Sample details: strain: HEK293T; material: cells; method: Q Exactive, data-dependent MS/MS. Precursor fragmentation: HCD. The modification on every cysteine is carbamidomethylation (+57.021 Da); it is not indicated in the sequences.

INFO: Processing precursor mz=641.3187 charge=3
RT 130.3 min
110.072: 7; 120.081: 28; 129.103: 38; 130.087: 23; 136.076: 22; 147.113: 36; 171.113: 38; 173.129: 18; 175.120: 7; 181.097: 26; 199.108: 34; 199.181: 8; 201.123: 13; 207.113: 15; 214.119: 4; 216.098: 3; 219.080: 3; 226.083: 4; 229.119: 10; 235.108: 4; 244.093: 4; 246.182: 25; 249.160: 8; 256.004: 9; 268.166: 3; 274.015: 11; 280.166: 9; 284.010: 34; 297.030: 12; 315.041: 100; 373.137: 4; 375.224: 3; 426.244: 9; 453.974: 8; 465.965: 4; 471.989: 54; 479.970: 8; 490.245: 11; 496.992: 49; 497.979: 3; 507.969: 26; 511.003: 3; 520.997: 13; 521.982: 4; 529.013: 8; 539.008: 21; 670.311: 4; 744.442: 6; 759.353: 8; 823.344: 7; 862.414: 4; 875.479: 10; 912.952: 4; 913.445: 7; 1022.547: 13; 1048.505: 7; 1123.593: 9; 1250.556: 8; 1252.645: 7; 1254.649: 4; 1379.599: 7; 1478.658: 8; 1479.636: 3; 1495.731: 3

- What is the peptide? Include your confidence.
  * PTVENEETFMNRVEVK - 99%

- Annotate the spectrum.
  {"120.081": "imm. F", "129.103": "y1-H2O", "130.087": "y1-NH3", "147.113": "y1", "171.113": "a2", "181.097": "b2-H2O", "199.108": "b2", "246.182": "y2", "280.166": "b3-H2O", "373.137": "int. ENE", "375.224": "y3", "670.311": "b6", "744.442": "y6", "862.414": "y14++", "875.479": "y7", "912.952": "y15++", "1022.547": "y8", "1123.593": "y9", "1252.645": "y10", "1495.731": "y12"}

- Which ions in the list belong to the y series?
  y1, y2, y3, y6, y7, y8, y9, y10, y12, y14 and y15.

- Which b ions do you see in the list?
  b2 and b6.